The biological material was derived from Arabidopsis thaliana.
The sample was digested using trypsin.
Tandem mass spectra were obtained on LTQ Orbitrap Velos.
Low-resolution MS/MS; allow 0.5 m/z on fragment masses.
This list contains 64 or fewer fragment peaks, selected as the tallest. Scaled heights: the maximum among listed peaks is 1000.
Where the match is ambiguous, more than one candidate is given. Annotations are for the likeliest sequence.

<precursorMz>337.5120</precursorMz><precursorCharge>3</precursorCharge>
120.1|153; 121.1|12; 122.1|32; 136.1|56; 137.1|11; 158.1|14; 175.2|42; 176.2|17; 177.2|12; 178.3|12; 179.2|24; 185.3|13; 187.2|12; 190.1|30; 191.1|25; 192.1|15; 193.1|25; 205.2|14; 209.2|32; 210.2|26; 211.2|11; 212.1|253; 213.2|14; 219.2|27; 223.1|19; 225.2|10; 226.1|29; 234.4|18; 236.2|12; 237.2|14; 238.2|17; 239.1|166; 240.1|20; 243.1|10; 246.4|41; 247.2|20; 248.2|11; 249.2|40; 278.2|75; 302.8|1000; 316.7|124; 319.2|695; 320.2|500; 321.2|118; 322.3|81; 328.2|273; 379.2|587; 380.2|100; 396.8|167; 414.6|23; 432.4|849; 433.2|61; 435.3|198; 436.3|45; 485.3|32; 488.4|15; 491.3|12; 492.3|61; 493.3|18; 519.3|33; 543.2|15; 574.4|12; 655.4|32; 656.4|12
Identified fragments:
* 175.2 = y1 +R
* 379.2 = y3 +GF
* 492.3 = y4 +L
* 655.4 = y5 +Y
* 396.8 = y6²⁺ +H
* 432.4 = y7²⁺ +A
* 219.2 = b2 +FA
* 519.3 = b4 +HY
* 316.7 = b5²⁺ +L
* 328.2 = y5²⁺ or a3
* 120.1 = imm(F)
* 136.1 = imm(Y)
* 380.2 = y3 isotope
* 493.3 = y4 isotope
* 656.4 = y5 isotope
What it could be:
1. FAHYLGFR, 0.99
Mods: none; Chemical formula: C50H67N13O10; Monoisotopic mass: 1009.5134 Da; Error: +0.8 ppm; Share of listed intensity explained: 39%; Bonds covered: 6 of 7; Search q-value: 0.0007; Measured neutral mass: 1009.514 Da; Stretches of unproven order: G6-F7